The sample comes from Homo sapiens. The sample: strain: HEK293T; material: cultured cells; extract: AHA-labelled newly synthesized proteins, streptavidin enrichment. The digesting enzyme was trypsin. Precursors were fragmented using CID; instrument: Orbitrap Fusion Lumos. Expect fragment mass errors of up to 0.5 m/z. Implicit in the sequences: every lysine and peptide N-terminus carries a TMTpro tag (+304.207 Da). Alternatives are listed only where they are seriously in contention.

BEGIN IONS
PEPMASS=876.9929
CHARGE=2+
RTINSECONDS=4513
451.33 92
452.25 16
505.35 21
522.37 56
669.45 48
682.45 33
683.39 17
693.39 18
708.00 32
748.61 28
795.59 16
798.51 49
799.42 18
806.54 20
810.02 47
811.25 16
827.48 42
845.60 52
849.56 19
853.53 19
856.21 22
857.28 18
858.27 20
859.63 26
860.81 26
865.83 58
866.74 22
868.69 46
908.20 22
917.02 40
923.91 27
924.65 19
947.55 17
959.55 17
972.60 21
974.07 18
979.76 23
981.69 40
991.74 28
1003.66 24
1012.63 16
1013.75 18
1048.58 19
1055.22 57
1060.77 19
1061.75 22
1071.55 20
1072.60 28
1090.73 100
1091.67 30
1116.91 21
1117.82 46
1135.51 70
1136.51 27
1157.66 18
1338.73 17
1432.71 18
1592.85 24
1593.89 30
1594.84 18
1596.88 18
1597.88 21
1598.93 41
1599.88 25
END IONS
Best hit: YVDIGVLASDLQR
Confidence in the match: possible, 45%
Other candidates: none
Precursor neutral mass: 1751.971 Da
Peak labels: 451.33 -> y8++, 682.45 -> b3+, 683.39 -> b3+ iso1, 795.59 -> b4+, 1071.55 -> y10+, 1135.51 -> b8+, 1136.51 -> b8+ iso1, 1432.71 -> b11-H2O+